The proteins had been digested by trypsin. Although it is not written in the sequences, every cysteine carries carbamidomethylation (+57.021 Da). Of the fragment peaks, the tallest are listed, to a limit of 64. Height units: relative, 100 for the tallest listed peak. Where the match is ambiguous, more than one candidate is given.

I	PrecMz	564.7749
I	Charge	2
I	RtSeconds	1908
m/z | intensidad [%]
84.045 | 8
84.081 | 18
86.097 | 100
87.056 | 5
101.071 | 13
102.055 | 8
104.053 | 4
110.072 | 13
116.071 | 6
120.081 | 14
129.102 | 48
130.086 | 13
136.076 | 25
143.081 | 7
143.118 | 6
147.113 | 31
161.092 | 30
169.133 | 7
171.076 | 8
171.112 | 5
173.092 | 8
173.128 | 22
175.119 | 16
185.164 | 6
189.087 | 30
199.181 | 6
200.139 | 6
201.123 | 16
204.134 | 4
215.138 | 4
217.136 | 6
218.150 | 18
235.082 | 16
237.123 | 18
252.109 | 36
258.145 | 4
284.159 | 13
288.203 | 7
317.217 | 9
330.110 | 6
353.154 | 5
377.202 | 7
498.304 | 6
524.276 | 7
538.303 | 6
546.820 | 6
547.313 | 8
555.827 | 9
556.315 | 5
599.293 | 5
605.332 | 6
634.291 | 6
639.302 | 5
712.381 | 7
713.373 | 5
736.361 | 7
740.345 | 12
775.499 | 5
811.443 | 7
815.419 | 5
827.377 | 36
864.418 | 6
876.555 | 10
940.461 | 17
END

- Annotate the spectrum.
  147.113 y1 +K, 377.202 y3 +TE, 524.276 y4 +F, 639.302 y5 +D, 740.345 y6 +T, 827.377 y7 +S, 940.461 y8 +L, 189.087 b2 +TS, 129.102 y1-H2O, 130.086 y1-NH3, 258.145 y2-H2O, 171.076 b2-H2O, 284.159 b3-H2O, 161.092 a2, 173.128 int. SL-CO, 201.123 int. SL, 84.045 imm E-H2O, 84.081 imm K-NH3, 86.097 imm L/I, 102.055 imm E, 120.081 imm F

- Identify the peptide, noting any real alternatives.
  - TSLSTDFTEK: 0.99

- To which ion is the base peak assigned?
  The annotation at m/z 86.097 is imm L/I, which stands for the immonium ion of leucine or isoleucine.

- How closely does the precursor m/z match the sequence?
  m/z (calc) = 564.7746; error = +0.5 ppm.

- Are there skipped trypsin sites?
  It has none.